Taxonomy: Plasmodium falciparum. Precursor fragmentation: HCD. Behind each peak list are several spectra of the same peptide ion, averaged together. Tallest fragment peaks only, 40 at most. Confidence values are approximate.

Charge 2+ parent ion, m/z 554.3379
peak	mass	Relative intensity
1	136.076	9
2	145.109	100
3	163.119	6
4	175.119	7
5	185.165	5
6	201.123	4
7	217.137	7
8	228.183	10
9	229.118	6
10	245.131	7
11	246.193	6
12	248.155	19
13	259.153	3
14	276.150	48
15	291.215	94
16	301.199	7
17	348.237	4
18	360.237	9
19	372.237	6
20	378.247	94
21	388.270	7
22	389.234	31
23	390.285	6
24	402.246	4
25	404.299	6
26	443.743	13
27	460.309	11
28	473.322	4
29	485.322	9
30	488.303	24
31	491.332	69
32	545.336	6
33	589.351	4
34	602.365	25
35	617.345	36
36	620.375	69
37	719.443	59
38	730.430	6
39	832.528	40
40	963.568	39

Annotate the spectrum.
tag ion (145.109), int LS (201.123), int VE (229.118), a1+ (248.155), b1+ (276.150), y1+ (291.215), y2-H2O+ (360.237), y2+ (378.247), b2+ (389.234), a3+ (460.309), y3-H2O+ (473.322), b3+ (488.303), y3+ (491.332), precursor-H2O++ (545.336), a4+ (589.351), y4-H2O+ (602.365), b4+ (617.345), y4+ (620.375), y5+ (719.443), b5+ (730.430), y6+ (832.528)

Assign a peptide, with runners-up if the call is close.
#1 [iTRAQ4plex]-MLVELSK[iTRAQ4plex] (0.99)

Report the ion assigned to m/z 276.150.
The signal at m/z 276.150 corresponds to b1+, namely the first residue (M), charge 1+.

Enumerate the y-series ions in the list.
y1, y2, y3, y4, y5 and y6.

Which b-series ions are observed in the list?
b1, b2, b3, b4 and b5.